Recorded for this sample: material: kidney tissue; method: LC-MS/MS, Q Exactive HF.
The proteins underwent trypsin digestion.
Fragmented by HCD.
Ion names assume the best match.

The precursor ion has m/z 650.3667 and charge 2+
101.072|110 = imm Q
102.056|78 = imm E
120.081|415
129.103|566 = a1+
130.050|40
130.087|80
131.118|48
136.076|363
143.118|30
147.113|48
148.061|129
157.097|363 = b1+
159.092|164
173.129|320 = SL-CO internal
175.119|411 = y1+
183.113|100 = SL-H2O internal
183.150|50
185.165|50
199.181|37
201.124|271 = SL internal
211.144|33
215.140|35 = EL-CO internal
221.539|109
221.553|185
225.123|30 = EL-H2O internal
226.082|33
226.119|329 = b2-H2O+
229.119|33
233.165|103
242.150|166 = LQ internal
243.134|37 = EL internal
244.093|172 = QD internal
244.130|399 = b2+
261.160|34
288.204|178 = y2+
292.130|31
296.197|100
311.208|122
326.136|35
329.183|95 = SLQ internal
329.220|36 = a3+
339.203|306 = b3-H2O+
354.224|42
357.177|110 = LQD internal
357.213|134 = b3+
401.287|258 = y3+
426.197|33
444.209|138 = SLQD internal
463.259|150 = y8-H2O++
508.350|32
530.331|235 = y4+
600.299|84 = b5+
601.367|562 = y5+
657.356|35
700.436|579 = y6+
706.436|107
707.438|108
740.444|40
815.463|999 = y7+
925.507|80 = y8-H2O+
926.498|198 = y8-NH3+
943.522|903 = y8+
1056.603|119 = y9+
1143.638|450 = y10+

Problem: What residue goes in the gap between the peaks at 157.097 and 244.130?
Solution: The residue matching the gap of 87.033 is serine (S), residue mass 87.032.

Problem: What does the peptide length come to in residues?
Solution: Residues: 11.

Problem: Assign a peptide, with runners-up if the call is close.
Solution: (+43.01)-LSLQDVAELIR, probability 0.99

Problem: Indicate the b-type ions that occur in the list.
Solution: b1, b2, b3 and b5.

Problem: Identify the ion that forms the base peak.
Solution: Ion y7+ is the peak at m/z 815.463: the last 7 residues (DVAELIR), charge 1+.

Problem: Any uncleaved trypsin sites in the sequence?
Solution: Missed sites: 0.